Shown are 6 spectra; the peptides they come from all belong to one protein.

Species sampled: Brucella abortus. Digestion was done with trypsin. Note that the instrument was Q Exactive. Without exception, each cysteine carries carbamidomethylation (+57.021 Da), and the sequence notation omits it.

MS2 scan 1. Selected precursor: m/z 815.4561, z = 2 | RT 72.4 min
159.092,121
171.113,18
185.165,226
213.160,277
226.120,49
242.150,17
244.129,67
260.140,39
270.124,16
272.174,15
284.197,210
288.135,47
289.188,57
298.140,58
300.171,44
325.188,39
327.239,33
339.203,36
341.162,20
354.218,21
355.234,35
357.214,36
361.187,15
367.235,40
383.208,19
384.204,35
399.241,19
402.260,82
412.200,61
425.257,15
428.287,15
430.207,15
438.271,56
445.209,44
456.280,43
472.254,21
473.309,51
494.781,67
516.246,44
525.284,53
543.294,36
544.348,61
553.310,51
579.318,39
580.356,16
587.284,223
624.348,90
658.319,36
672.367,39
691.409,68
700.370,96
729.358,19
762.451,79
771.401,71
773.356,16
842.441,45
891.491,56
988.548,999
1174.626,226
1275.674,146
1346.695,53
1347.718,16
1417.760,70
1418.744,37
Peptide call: LVAATWPEAFAAIAAK
Confidence: 0.99
Ions assigned:
159.092	imm. W
171.113	VA internal
185.165	a_2
213.160	b_2
226.120	AAT-H2O internal
242.150	VAA internal
244.129	AAT internal
260.140	TW-CO internal
270.124	TW-H2O internal
284.197	b_3
288.135	TW internal
289.188	y_3
298.140	PEA internal
327.239	a_4
355.234	b_4
361.187	AFAA internal
428.287	a_5
430.207	AATW internal
438.271	b_5-H2O
445.209	PEAF internal
456.280	b_5
473.309	y_5
494.781	y_10^2+
516.246	PEAFA internal
544.348	y_6
587.284	PEAFAA internal
624.348	b_6-H2O
691.409	y_7
700.370	y_14-H2O^2+
762.451	y_8
891.491	y_9
988.548	y_10
1174.626	y_11
1275.674	y_12
1417.760	y_14

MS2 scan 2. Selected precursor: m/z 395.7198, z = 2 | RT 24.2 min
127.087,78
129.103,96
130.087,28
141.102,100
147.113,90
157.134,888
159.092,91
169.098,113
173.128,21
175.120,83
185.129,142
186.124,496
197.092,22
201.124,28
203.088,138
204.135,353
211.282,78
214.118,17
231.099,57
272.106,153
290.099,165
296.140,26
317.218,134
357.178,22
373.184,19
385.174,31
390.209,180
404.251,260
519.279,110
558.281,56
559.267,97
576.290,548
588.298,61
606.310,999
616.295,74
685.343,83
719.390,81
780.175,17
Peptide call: ALSDSLGK
Confidence: 0.99
Ions assigned:
129.103	y_1-H2O
130.087	y_1-NH3
147.113	y_1
157.134	a_2
173.128	LS-CO internal
185.129	b_2
186.124	y_2-H2O
201.124	LS internal
204.135	y_2
290.099	SDS internal
317.218	y_3
404.251	y_4
519.279	y_5
588.298	y_6-H2O
606.310	y_6
719.390	y_7

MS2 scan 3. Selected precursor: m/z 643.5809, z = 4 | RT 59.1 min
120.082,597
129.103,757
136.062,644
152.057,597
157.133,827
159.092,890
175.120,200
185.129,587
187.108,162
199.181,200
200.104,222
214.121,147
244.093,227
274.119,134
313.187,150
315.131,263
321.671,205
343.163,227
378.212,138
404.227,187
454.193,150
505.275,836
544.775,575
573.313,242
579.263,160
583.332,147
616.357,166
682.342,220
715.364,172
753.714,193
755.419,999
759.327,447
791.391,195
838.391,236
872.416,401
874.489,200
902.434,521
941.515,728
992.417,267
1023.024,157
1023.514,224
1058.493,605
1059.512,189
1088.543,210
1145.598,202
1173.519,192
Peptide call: LAQDVGAIKDDWNGFSVLHTAASR
Confidence: 0.99
Ions assigned:
120.082	imm. F
157.133	a_2
159.092	imm. W
175.120	y_1
185.129	b_2
187.108	SV internal
200.104	AQ internal
244.093	QD internal
313.187	b_3
315.131	AQD internal
321.671	y_6^2+
343.163	QDV internal
378.212	y_7^2+
404.227	y_4
505.275	y_5
573.313	y_11^2+
682.342	y_19^3+
715.364	y_20^3+
753.714	y_21^3+
755.419	y_7
838.391	y_15^2+
902.434	y_16^2+
941.515	y_9
1023.024	y_19^2+
1145.598	y_11

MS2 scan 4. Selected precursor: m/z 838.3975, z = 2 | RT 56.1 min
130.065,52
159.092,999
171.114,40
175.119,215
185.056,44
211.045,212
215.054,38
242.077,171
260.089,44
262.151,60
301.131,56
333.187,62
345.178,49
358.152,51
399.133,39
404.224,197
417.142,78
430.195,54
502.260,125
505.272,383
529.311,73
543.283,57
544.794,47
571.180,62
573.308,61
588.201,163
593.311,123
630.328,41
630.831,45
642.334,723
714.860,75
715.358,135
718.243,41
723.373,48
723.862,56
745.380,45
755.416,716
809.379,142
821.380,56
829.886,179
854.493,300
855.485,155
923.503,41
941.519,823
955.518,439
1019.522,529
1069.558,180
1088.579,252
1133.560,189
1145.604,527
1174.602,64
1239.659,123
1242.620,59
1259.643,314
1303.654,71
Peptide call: DDWNGFSVLHTAASR
Confidence: 0.99
Ions assigned:
159.092	imm. W
175.119	y_1
262.151	y_2
301.131	WN internal
333.187	y_3
358.152	WNG internal
399.133	b_3-H2O
404.224	y_4
417.142	b_3
505.272	y_5
544.794	y_10^2+
571.180	b_5-NH3
573.308	y_11^2+
588.201	b_5
630.328	y_12^2+
630.831	y_12^2+ iso1
642.334	y_6
714.860	y_13-NH3^2+
718.243	b_6-NH3
723.373	y_13^2+
755.416	y_7
829.886	parent-NH3^2+
854.493	y_8
923.503	y_9-H2O
941.519	y_9
1088.579	y_10
1145.604	y_11
1242.620	y_12-NH3
1259.643	y_12

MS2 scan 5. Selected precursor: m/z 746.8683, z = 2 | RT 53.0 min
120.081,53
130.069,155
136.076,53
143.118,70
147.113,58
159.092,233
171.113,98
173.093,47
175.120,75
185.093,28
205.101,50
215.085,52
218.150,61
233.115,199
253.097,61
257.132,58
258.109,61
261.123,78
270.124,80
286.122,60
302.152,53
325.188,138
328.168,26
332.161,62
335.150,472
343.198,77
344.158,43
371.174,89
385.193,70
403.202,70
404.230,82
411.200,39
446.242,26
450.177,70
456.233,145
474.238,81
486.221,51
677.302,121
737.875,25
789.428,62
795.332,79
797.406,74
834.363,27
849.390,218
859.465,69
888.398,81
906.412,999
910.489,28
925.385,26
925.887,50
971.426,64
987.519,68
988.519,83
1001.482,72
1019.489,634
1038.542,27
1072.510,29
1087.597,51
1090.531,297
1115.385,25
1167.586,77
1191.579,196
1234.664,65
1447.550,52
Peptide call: GLMTALGTANIDCR
Confidence: 0.99
Ions assigned:
143.118	a_2
171.113	b_2
173.093	TA internal
175.120	y_1
302.152	b_3
335.150	y_2
343.198	TALG internal
344.158	GTAN internal
385.193	b_4-H2O
403.202	b_4
446.242	a_5
450.177	y_3
474.238	b_5
677.302	y_5
849.390	y_7
888.398	y_8-H2O
906.412	y_8
1001.482	y_9-H2O
1019.489	y_9
1090.531	y_10
1191.579	y_11

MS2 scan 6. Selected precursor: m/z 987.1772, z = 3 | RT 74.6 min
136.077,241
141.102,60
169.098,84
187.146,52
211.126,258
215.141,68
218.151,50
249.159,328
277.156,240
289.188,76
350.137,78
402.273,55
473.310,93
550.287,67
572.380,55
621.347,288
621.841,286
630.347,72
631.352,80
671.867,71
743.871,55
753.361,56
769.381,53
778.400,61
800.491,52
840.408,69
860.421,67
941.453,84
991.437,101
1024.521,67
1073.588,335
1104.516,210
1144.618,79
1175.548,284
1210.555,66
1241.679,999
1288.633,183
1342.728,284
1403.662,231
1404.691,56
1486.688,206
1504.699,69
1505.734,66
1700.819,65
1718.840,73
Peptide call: LYADYPHMLAIDTITPASADDLVALAAK
Confidence: 0.99
Ions assigned:
136.077	imm. Y
141.102	PA-CO internal
169.098	PA internal
187.146	TI-CO internal
215.141	TI internal
218.151	y_2
249.159	a_2
277.156	b_2
289.188	y_3
350.137	YAD internal
402.273	y_4
473.310	y_5
572.380	y_6
621.347	y_13^2+
671.867	y_14^2+
800.491	y_8
991.437	b_8
1073.588	y_11
1104.516	b_9
1144.618	y_12
1241.679	y_13
1288.633	b_11
1342.728	y_14
1403.662	b_12
1718.840	b_15

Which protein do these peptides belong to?
NADH-quinone oxidoreductase (nuoG, Q57DU5).

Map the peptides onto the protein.
LVAATWPEAFAAIAAK (292-307), GLMTALGTANIDCR (334-347), LAQDVGAIKDDWNGFSVLHTAASR (473-496), DDWNGFSVLHTAASR (482-496), ALSDSLGK (600-607), LYADYPHMLAIDTITPASADDLVALAAK (621-648).

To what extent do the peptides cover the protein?
Sequence coverage is 13% (90 of 694 residues).